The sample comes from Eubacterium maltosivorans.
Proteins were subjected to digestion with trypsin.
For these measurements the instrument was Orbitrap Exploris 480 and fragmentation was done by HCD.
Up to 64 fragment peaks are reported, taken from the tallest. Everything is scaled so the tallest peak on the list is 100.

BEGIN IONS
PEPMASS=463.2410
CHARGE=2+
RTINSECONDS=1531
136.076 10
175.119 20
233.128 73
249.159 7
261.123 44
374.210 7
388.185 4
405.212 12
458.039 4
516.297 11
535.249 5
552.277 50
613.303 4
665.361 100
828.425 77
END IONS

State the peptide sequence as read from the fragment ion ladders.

At charge 2+, a precursor m/z of 463.2410 gives a neutral mass of 924.467 Da.

y ions: C-terminus first, starting mass water plus a proton (19.018):
y1 175.119: +156.101 = R
y3 405.212: +230.093 = a gap that could be E + T, or M + V
y4 552.277: +147.065 = F
y5 665.361: +113.084 = L/I
y6 828.425: +163.064 = Y
The last y ion falls 97.05 short of MH+, which corresponds to P

b ions read from the N-terminal end; the starting point is a proton (1.007):
b2 261.123: +260.116 = a gap that could be L/I + M(+15.99), or P + Y
b3 374.210: +113.087 = L/I

What the steps support is PYLF(230.093 Da)R; they leave the rest open. Each L may be isoleucine.

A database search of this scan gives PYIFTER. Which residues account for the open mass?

TE accounts for the 230.093 gap (calc. 230.090).
Whole peptide: calculated 924.471 Da, measured 924.467.

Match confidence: confident
Explained peaks: imm. Y (136.076), y1 (175.119), a2 (233.128), b2 (261.123), b3 (374.210), y3-NH3 (388.185), y3 (405.212), y4-NH3 (535.249), y4 (552.277), y5 (665.361), y6 (828.425)